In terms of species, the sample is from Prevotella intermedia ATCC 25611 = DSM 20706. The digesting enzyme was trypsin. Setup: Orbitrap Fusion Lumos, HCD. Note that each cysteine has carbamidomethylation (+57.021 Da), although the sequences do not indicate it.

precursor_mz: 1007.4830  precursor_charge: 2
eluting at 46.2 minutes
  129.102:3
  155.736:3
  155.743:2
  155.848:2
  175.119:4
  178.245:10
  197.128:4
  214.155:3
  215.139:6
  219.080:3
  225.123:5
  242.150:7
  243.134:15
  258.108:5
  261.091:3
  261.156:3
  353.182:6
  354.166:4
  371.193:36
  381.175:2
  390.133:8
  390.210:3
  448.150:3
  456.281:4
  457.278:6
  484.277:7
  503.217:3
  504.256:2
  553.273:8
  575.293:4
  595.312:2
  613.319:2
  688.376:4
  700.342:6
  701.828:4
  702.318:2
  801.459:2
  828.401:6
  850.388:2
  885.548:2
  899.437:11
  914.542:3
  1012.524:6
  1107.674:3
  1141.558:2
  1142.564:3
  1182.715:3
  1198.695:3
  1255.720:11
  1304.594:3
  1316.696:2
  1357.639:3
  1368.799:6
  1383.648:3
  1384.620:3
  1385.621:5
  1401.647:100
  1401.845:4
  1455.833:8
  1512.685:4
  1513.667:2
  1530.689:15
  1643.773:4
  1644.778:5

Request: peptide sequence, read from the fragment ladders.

In neutral form, the 2+ precursor at m/z 1007.4830 has a mass of 2012.951 Da.

For the y series, read from the C-terminus and start from water plus a proton (19.018):
y1 175.119: +156.101 = R
y3 390.210: +215.091 = a gap (could be N + T, or Q + S, in either order)
y4 553.273: +163.063 = Y
y5 700.342: +147.069 = F
y6 828.401: +128.059 = Q
y7 899.437: +71.036 = A
y8 1012.524: +113.087 = L/I
y9 1141.558: +129.034 = E
y10 1304.594: +163.036 = M(+31.99)
y11 1401.647: +97.053 = P
y12 1530.689: +129.042 = E
y13 1643.773: +113.084 = L/I
Remaining mass between the last y ion and MH+: 370.19 = a gap, not read here

Beginning at a proton (1.007), read the b ions from the N-terminus:
b2 243.134: +242.127 = a gap (could be E + L/I, or K + N, in either order)
b3 371.193: +128.059 = Q
b4 484.277: +113.084 = L/I
b5 613.319: +129.042 = E

Putting the steps together: [242.127]QLEPM[Dioxidation]ELAQFY[215.091]R. This is not a full sequence. Leu and Ile weigh the same, so both are written L.

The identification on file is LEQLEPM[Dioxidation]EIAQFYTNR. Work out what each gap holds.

242.127: LE, 242.127 by calculation
215.091: TN, 215.091 by calculation
Its calculated mass is 2012.951 Da, and the precursor gives 2012.951.

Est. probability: 0.90
Fragment matches:
175.119,y1
214.155,int(QL-CO)
215.139,a2
225.123,b2-H2O
242.150,int(QL)
243.134,b2
258.108,int(EQ)
261.091,int(PM[Dioxidation])
353.182,b3-H2O
354.166,b3-NH3
371.193,b3
390.133,int(EPM[Dioxidation])
390.210,y3
456.281,a4
484.277,b4
503.217,int(LEPM[Dioxidation])
553.273,y4
595.312,b5-H2O
613.319,b5
700.342,y5
828.401,y6
899.437,y7
1012.524,y8
1141.558,y9
1142.564,y9 M+1
1304.594,y10
1383.648,y11-H2O
1384.620,y11-NH3
1385.621,y11-NH3 M+1
1401.647,y11
1512.685,y12-H2O
1513.667,y12-NH3
1530.689,y12
1643.773,y13
1644.778,y13 M+1